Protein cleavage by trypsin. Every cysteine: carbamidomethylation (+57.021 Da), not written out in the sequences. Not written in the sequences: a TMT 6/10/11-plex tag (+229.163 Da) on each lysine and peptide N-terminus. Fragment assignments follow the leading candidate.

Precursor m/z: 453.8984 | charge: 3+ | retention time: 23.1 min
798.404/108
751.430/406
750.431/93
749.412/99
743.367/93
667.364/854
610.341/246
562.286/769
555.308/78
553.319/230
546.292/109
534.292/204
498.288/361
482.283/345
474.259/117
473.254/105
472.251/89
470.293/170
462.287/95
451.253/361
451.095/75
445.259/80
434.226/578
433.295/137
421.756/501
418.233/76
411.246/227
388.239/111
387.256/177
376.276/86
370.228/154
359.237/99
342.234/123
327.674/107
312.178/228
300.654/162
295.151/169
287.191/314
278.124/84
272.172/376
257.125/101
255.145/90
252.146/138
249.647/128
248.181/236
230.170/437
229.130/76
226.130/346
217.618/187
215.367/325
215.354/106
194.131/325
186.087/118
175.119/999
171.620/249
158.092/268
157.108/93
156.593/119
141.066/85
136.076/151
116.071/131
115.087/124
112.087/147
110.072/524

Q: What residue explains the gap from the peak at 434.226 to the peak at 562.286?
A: Gap 128.060: glutamine (Q), residue mass 128.059.

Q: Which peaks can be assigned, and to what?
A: 175.12 y1, 312.18 y2, 156.59 y2++, 411.25 y3, 482.28 y4, 553.32 y5, 610.34 y6, 667.36 y7, 798.40 y8, 287.19 b1, 434.23 b2, 562.29 b3, 157.11 y1-H2O, 158.09 y1-NH3, 295.15 y2-NH3, 370.23 b2-CH4SO, 498.29 b3-CH4SO, 743.37 b6-CH4SO, 534.29 a3, 186.09 int GGA, 257.13 int GGAA, 110.07 imm(H), 112.09 imm(R-NH3), 230.17 intact tag

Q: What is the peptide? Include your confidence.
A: GM[Oxidation]QMGGAAVHR
Match probability: 0.99
Next best: none in contention

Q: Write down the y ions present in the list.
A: y1, y2, y3, y4, y5, y6, y7 and y8.